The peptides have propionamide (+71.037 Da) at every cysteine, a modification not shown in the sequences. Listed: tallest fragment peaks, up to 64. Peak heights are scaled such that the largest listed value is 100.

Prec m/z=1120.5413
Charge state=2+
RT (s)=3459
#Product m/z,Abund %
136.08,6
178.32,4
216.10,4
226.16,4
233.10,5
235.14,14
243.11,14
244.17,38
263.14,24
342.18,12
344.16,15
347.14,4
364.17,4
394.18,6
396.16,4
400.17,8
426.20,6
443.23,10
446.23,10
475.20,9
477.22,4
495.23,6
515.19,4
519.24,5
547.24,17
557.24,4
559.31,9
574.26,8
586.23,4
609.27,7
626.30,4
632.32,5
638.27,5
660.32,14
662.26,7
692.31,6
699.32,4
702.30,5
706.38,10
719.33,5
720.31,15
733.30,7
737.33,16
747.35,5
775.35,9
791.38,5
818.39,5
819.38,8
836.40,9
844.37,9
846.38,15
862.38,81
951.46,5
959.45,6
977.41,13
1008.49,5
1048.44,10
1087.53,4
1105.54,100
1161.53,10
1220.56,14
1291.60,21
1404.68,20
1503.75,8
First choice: VYMTNQVIADPGGGMFISDPK
Estimated confidence: 99%
Modifications: none; Chemical formula: C99H154N24O31S2; Calculated monoisotopic mass: 2239.0653 Da; Share of listed intensity explained: 64%; Measured neutral mass: 2239.068 Da; Peptide ends: one end was not made by the enzyme; Order not fixed by the main ion series: V1-Y2, G13-M15, S18-D19, P20-K21
What each peak is: y11 (1105.54); y2 (244.17); b2 (263.14); y13 (1291.60); y14 (1404.68); int(PGGGMF) (547.24); b6 (737.33); int(TNQ) (344.16); b6-NH3 (720.31); a2 (235.14); y12 (1220.56); int(NQ) (243.11); int(NQV) (342.18); y4 (446.23); y6 (706.38); int(TNQV) (443.23); int(MTNQ) (475.20); y5 (559.31); b7 (836.40); int(PGGGM) (400.17); b7-NH3 (819.38); y15 (1503.75); b5 (609.27); immonium Y (136.08); b3 (394.18); b4 (495.23); y9 (951.46); b6-H2O (719.33); y10 (1008.49); int(MT) (233.10); b7-H2O (818.39); y2-H2O (226.16); int(TN) (216.10); int(MTN) (347.14); y11-H2O (1087.53); int(YMT) (396.16); b4-H2O (477.22)

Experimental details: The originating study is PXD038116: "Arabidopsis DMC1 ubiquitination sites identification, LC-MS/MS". Recorded for this sample: organism: Arabidopsis thaliana; material: recombinant DMC1 protein purified from Escherichia coli; treatment: in vitro ubiquitination assay. Cleaved with trypsin. Run on Orbitrap Fusion Lumos.